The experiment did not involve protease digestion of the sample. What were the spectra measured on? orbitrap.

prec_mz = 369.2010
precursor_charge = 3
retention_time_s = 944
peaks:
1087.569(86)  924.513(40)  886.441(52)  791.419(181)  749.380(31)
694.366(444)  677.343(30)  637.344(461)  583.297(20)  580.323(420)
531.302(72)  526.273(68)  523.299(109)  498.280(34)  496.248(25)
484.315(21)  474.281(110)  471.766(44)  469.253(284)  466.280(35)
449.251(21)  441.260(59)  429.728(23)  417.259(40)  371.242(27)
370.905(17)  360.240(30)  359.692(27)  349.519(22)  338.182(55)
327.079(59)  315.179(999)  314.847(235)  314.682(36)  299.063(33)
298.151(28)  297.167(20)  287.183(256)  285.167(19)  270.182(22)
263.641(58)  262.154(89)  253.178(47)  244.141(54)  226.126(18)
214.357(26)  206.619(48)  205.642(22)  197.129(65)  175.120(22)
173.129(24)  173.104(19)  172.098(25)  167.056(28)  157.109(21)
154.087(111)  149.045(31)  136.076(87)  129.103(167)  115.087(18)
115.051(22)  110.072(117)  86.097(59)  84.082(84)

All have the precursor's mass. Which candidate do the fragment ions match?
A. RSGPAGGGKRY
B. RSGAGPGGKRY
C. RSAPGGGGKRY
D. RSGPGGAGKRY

RSAPGGGGKRY (C). Number of matched b and y ions: 12 for A, 10 for B, 16 for C and 7 for D.

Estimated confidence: 0.99
Ion assignments: y2 338.182, y3 466.280, y4 523.299, y4^2+ 262.154, y5 580.323, y6 637.344, y7 694.366, y8 791.419, b2 244.141, b3 315.179, b4^2+ 206.619, b5 469.253, b6 526.273, b6^2+ 263.641, b7 583.297, b10 924.513, y3-NH3 449.251, y7-NH3 677.343, b3-H2O 297.167, b3-NH3 298.151, a3 287.183, a5 441.260, a6 498.280, GG internal 115.051, imm. K-NH3 84.082, imm. Y 136.076